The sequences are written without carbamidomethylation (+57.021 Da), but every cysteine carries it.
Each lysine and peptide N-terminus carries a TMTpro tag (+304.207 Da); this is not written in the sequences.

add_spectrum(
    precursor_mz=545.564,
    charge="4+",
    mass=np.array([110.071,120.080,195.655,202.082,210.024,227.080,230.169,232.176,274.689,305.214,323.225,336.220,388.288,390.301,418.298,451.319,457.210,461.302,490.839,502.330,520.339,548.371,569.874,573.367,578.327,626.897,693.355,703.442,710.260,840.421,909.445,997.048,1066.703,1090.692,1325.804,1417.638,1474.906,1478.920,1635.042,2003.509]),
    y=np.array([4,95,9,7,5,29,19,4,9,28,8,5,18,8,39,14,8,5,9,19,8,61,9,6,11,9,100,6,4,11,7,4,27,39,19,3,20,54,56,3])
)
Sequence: ICDFSNASKPK
Est. probability: 0.99
Formula: C78[13C]21H162N18[15N]6O27S; Monoisotopic mass: 2178.2289 Da; Bonds covered: 9 of 10; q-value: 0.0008; Protein match: Peroxisomal multifunctional enzyme type 2 (Hsd17b4, P97852); Position in protein: 276-286; Neutral mass: 2178.227 Da
Marked peaks: 693.355 -> b3 | 120.080 -> imm F | 548.371 -> y2 | 418.298 -> b1 | 305.214 -> whole tag | 502.330 -> internal SK-H2O | 451.319 -> y1 | 840.421 -> b4 | 578.327 -> b2 | 490.839 -> y3++ | 626.897 -> y6++ | 569.874 -> y5++ | 274.689 -> y2++ | 390.301 -> a1 | 520.339 -> internal SK | 202.082 -> internal SN | 909.445 -> b5-H2O

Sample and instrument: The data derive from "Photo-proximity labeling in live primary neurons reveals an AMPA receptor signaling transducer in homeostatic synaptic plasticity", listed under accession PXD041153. Taxon: Rattus norvegicus. Sample details: material: primary neurons. The peptides result from digestion with trypsin. Tandem mass spectra were obtained on Orbitrap Exploris 480. Fragments with a clear isotope pattern were recalculated as singly charged ions.